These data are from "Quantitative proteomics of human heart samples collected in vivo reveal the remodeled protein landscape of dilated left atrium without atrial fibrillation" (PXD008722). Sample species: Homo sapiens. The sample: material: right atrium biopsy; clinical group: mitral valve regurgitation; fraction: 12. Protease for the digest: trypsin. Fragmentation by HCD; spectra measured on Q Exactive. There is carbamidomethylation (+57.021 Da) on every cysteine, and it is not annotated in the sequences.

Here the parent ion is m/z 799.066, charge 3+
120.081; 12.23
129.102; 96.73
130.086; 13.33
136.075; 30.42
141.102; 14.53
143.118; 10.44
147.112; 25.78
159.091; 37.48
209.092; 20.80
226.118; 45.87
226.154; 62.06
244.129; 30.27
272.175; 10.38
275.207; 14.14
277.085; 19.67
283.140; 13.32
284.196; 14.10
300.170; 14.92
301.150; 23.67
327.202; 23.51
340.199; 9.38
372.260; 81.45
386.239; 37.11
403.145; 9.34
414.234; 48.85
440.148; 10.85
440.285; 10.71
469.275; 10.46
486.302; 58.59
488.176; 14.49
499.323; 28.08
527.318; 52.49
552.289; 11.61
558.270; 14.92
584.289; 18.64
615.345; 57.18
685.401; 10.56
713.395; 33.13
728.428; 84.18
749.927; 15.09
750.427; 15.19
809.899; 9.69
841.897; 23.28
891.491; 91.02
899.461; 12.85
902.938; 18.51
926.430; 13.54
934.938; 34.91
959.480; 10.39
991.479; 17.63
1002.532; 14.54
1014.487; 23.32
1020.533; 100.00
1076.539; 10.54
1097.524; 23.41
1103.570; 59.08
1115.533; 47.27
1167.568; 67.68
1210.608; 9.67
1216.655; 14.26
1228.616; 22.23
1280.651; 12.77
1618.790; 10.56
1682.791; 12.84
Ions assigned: y1 (147.11) | y2 (275.21) | y3 (372.26) | y4 (486.30) | y5 (615.35) | y6 (728.43) | y7 (891.49) | y8 (1020.53) | y9 (1167.57) | y9 2+ (584.29) | y10 (1280.65) | y14 (1682.79) | y14 2+ (841.90) | y15 2+ (934.94) | y16 2+ (991.48) | y18 2+ (1076.54) | b2 (244.13) | b3 (301.15) | b4 (414.23) | b5 (527.32) | b6 (713.40) | b8 (899.46) | b9 (1014.49) | b10 (1115.53) | b10 2+ (558.27) | b11 (1228.62) | y1-H2O (129.10) | y1-NH3 (130.09) | y4-NH3 (469.28) | y8-H2O (1002.53) | y9-CH4SO (1103.57) | y9-CH4SO 2+ (552.29) | y10-CH4SO (1216.66) | y14-CH4SO (1618.79) | y14-CH4SO 2+ (809.90) | y15-CH4SO 2+ (902.94) | y15-NH3 2+ (926.43) | y16-CH4SO 2+ (959.48) | b2-H2O (226.12) | b3-H2O (283.14) | b10-H2O (1097.52) | b11-H2O (1210.61) | a4 (386.24) | a5 (499.32) | a6 (685.40) | PK internal (226.15) | IW-CO internal (272.18) | M[Oxidation]E internal (277.09) | GII internal (284.20) | IW internal (300.17) | NPK internal (340.20) | GEDT internal (403.15) | M[Oxidation]EY internal (440.15) | WGED internal (488.18) | Y immonium (136.08) | W immonium (159.09)
Interpretation: N[Deamidated]KGIIWGEDTLM[Oxidation]EYLENPKK (99%)
Formula: C107H167N25O35S
Monoisotopic mass: 2394.1777 Da
Bonds covered: 17 of 19
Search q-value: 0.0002
Protein: Cytochrome c (CYCS, P99999)
Position in protein: 55-74
Species: Homo sapiens
Order not fixed by the main ion series: N1-K2, G7-E8